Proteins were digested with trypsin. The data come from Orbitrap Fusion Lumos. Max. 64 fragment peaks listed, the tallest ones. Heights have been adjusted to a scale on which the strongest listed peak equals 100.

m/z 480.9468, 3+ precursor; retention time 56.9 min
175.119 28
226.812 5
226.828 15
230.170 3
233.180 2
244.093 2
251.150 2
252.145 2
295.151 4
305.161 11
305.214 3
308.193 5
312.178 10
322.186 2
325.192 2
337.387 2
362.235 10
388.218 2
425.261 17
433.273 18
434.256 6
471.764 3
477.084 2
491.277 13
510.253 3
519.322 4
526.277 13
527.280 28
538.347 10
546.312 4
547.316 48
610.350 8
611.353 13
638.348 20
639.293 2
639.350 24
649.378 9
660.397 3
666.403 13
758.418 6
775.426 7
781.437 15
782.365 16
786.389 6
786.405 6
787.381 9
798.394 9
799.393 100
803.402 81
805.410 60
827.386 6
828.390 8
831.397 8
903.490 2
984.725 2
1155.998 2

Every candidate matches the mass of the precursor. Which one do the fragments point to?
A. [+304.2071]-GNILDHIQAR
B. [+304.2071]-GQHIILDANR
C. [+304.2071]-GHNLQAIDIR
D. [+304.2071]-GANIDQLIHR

Choice D, [+304.2071]-GANIDQLIHR.

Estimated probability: 0.99
Peak annotations: b3 = 547.32, y1 = 175.12, b2 = 433.27, y3 = 425.26, y6 = 781.44, y5 = 666.40, y2 = 312.18, y4 = 538.35, b1 = 362.24, y5-NH3 = 649.38, b5 = 775.43, a3 = 519.32, y2-NH3 = 295.15, b4 = 660.40, tag ion = 305.21, y5-NH3 2+ = 325.19, b6 = 903.49